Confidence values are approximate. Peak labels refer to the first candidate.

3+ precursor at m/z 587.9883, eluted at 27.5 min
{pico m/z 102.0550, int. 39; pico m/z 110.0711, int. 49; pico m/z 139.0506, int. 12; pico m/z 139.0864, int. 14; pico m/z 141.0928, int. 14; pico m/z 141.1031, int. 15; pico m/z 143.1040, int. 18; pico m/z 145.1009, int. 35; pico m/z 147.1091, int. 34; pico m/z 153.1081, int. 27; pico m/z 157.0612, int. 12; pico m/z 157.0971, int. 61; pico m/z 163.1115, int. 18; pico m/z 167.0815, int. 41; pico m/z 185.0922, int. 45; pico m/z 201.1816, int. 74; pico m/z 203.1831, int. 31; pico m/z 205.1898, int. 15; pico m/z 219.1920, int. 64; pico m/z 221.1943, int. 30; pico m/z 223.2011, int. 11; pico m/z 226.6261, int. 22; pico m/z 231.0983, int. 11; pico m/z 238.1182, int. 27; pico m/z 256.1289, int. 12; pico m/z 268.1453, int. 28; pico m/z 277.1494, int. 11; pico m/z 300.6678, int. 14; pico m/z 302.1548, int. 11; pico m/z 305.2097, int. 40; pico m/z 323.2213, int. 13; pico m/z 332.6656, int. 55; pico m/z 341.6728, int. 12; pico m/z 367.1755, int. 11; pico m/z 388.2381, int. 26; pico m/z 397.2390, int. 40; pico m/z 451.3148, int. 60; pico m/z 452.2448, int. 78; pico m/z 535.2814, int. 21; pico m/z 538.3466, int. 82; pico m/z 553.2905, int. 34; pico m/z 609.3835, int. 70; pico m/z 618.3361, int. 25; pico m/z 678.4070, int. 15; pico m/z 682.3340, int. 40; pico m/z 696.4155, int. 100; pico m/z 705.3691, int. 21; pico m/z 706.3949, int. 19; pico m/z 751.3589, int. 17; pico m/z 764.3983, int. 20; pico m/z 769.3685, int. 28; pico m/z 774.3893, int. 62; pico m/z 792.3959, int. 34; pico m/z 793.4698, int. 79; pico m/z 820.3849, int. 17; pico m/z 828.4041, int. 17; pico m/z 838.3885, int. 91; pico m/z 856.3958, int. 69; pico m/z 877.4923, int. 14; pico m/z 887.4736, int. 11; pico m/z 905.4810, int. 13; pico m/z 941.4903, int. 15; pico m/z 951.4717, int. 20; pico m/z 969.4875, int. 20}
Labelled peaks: 451.3148 y1 +K[iTRAQ8plex] | 538.3466 y2 +S | 609.3835 y3 +A | 696.4155 y4 +S | 793.4698 y5 +P | 397.2390 y5(2+) | 452.2448 b1 +[iTRAQ8plex]-M[Oxidation] | 553.2905 b2 +T | 682.3340 b3 +E | 769.3685 b4 +S | 856.3958 b5 +S | 969.4875 b6 +L | 678.4070 y4-18 | 535.2814 b2-18 | 618.3361 b3-64 | 705.3691 b4-64 | 751.3589 b4-18 | 792.3959 b5-64 | 838.3885 b5-18 | 905.4810 b6-64 | 951.4717 b6-18 | 828.4041 a5 | 941.4903 a6 | 157.0971 int PS-28 | 167.0815 int PS-18 | 185.0922 int PS | 231.0983 int TE | 238.1182 int PSA-18 | 256.1289 int PSA | 102.0550 imm E | 305.2097 tag ion
Proposed peptide: [iTRAQ8plex]-M[Oxidation]TESSLPSASK[iTRAQ8plex]
Certainty: 0.99
Modifications: an iTRAQ 8-plex tag on the N-terminus, oxidation on M1 and an iTRAQ 8-plex tag on K11
Molecular formula: C60[13C]14H128N18[15N]2O26S
Monoisotopic mass: 1760.9440 Da
Share of listed intensity explained: 61%
Backbone bonds with an ion: 10 of 10
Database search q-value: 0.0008
Measured neutral mass: 1760.943 Da
Residues whose order the peaks leave open: none

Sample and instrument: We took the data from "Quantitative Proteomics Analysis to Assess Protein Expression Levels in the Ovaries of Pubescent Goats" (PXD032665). organism=Capra hircus. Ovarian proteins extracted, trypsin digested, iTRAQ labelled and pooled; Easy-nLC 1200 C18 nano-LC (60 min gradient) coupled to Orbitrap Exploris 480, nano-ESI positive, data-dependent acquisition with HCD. Enzyme: trypsin.